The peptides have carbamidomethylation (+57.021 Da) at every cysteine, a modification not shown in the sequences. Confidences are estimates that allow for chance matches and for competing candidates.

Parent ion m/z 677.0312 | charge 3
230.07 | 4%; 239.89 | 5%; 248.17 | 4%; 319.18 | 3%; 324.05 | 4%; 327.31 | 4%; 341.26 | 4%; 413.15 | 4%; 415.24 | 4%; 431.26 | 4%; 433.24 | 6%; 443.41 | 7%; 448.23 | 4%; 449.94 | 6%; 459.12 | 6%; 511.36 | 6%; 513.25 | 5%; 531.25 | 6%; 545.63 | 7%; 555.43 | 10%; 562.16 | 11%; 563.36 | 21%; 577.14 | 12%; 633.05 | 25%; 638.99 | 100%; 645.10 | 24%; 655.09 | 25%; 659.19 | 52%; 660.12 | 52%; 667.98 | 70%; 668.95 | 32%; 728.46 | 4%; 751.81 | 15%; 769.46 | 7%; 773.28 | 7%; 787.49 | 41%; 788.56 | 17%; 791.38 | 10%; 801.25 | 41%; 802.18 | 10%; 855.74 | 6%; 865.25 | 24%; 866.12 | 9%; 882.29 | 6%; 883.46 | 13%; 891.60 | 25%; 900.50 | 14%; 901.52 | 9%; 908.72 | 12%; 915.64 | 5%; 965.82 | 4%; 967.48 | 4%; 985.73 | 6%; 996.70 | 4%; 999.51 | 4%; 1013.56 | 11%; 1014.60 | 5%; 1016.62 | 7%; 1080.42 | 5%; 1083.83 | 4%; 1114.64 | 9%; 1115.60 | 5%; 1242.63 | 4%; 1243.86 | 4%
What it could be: {"DGQKVESGVLTKPVE[Methyl]AETK": "85%"}
Elemental formula: C87H149N23O32
Calculated monoisotopic mass: 2028.0739 Da
Precursor mass error: -1.0 ppm
Bond coverage: 9 of 18
Order not shown by the fragments: G2-Q3, K4-V5, E6-V9, P13-E15, A16-E17, T18-K19
Fragment matches:
248.17 → y2
448.23 → y4
787.49 → y7
915.64 → y8
1016.62 → y9
751.81 → y14²⁺
865.25 → y16²⁺
577.14 → y16³⁺
638.99 → y18³⁺
900.50 → b9
1013.56 → b10
1114.64 → b11
1242.63 → b12
791.38 → b15²⁺
891.60 → b17²⁺
431.26 → y4-NH3
769.46 → y7-H2O
511.36 → b5-NH3
633.05 → y18-H2O³⁺ or y18-NH3³⁺
801.25 → y15²⁺ or b8
788.56 → y7 isotope
901.52 → b9 isotope
1014.60 → b10 isotope
1115.60 → b11 isotope

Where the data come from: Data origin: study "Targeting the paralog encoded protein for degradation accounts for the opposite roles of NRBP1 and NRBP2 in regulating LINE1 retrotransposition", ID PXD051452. Derived from Homo sapiens. Experimental condition: strain: MCF-7; material: cells; extract: immunoprecipitate, in-gel trypsin digest. The protease here was trypsin. Fragment m/z values are accurate only to about 0.5.